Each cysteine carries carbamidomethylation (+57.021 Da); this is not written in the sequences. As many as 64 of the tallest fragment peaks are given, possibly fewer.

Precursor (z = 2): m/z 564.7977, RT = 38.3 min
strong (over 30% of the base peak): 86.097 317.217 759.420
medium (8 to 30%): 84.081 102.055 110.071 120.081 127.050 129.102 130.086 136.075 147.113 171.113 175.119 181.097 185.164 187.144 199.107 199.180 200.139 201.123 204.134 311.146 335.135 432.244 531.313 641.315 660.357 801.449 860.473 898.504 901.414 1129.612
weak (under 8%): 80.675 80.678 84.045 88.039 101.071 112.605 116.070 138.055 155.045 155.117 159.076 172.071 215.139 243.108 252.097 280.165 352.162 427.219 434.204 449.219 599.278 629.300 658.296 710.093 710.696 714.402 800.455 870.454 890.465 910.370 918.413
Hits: unknown

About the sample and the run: Sample from Schistosoma mansoni. Recorded for this sample: material: esophageal fragment of adult worm; time: adult, 45 days after mouse infection. Enzymatic digestion was performed using trypsin. Instrument of acquisition: Q Exactive HF.